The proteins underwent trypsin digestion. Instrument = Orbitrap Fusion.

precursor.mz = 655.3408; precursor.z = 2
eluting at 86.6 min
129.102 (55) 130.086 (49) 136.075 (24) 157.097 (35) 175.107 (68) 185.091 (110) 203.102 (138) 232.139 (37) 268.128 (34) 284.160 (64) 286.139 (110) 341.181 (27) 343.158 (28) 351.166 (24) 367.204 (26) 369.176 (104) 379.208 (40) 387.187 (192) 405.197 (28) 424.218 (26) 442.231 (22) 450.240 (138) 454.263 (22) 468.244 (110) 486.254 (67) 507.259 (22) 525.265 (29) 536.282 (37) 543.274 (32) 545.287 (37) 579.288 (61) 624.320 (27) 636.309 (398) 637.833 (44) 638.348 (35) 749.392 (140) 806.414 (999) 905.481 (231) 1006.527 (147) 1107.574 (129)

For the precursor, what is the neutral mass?
1308.667 Da = 2 × (m/z − 1.00728).

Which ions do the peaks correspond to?
232.14 y2; 379.21 y3; 450.24 y4; 579.29 y5; 636.31 y6; 749.39 y7; 806.41 y8; 905.48 y9; 1006.53 y10; 1107.57 y11; 203.10 b2; 405.20 b4; 545.29 y11-18^2+; 185.09 b2-18; 286.14 b3-18; 387.19 b4-18; 486.25 b5-18; 543.27 b6-18; 175.11 a2; 129.10 internal-VG-28; 157.10 internal-VG

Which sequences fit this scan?
- TTTTVGLGEAFGR, 99%

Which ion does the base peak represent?
The peak at m/z 806.414 comes from y8, that is, the last 8 residues (GLGEAFGR), charge 1+.